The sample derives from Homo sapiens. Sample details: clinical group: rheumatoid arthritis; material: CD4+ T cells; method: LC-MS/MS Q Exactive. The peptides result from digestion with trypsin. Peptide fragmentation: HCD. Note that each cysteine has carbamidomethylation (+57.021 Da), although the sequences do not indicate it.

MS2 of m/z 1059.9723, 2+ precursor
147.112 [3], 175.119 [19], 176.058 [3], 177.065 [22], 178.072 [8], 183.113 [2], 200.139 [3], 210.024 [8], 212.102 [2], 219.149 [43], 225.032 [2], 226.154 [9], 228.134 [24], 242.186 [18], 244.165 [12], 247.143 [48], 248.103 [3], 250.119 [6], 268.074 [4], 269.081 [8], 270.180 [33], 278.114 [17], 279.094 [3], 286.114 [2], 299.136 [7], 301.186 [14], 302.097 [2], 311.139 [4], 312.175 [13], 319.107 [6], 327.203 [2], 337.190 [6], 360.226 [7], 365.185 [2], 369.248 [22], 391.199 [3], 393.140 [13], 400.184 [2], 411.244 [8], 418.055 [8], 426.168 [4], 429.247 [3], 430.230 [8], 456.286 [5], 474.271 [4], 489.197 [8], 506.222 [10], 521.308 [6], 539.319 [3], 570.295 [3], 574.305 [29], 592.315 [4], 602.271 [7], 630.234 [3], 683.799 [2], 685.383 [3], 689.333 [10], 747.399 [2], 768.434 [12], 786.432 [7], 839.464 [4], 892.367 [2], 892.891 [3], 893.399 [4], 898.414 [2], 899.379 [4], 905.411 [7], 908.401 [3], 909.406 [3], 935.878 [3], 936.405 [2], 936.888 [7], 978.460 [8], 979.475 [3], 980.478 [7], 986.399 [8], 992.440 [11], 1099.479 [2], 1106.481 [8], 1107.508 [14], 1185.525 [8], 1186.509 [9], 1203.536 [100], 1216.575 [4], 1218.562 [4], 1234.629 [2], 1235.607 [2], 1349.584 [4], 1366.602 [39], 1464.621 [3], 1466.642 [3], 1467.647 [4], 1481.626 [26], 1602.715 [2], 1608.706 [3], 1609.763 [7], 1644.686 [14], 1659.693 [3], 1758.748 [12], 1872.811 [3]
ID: FVIN(deam)YDYPNSSEDYVHR [fair]; else FVINYDYPNSSEDYVHR selected as M+1 [speculative]
Protein's organism: Homo sapiens
Measured neutral mass: 2117.930 Da
Matched peaks for the leading candidate: 175.119 (y1); 312.175 (y2); 411.244 (y3); 574.305 (y4); 689.333 (y5); 905.411 (y7); 992.440 (y8); 1106.481 (y9); 1203.536 (y10); 602.271 (y10++); 1366.602 (y11); 683.799 (y11++); 1481.626 (y12); 1644.686 (y13); 1872.811 (y15); 247.143 (b2); 360.226 (b3); 1185.525 (y10-H2O); 1186.509 (y10-NH3); 1349.584 (y11-NH3); 899.379 (b7-NH3); 219.149 (a2); 212.102 (internal PN); 299.136 (internal PNS); 630.234 (internal PNSSED)